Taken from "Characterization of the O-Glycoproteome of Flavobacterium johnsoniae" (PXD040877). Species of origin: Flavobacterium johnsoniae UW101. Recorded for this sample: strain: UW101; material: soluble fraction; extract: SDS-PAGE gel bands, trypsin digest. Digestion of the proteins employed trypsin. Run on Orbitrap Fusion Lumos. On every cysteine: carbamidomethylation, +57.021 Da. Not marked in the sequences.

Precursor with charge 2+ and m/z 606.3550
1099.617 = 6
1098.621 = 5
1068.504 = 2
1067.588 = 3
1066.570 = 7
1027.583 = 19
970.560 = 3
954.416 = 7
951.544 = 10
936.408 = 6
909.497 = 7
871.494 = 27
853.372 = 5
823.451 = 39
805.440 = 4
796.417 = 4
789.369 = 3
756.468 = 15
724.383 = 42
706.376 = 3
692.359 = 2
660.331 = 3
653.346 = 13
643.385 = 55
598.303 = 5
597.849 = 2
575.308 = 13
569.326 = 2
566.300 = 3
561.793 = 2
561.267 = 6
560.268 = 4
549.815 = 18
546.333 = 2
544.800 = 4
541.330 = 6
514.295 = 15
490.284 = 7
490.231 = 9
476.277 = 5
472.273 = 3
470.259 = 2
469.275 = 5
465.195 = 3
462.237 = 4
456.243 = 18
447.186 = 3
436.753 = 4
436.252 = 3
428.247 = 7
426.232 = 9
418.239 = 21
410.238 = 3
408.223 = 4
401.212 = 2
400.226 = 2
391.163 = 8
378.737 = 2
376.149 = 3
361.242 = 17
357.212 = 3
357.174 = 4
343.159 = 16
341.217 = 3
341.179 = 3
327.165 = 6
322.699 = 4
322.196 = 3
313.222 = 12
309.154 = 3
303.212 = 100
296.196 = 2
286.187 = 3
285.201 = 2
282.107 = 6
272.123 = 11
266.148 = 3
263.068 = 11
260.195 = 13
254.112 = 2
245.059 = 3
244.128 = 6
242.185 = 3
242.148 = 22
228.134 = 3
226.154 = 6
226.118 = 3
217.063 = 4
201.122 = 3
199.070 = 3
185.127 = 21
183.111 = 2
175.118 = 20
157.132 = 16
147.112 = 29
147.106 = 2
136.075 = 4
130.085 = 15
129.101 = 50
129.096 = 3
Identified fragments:
175.118 y1
303.212 y2
418.239 y3
546.333 y4
643.385 y5
322.196 y5++
756.468 y6
378.737 y6++
871.494 y7
436.252 y7++
970.560 y8
1027.583 y9
514.295 y9++
1098.621 y10
549.815 y10++
185.127 b2
242.148 b3
341.217 b4
456.243 b5
569.326 b6
909.497 b9
285.201 y2-H2O
286.187 y2-NH3
400.226 y3-H2O
401.212 y3-NH3
157.132 a2
313.222 a4
428.247 a5
541.330 a6
226.154 internal PK
228.134 internal AGV
244.128 internal KN[Deamidated]
272.123 internal GVD
341.179 internal PKN[Deamidated]
343.159 internal AGVD
469.275 internal PKN[Deamidated]K
Proposed sequence: IAGVDIPKN[Deamidated]KR, confident, 99%
Calculated monoisotopic mass: 1210.7034 Da; Precursor error: -6.5 ppm; Cleavages seen: 10 of 10; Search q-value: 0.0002; Source protein: Small ribosomal subunit protein uS13 (rpsM, A5FN18)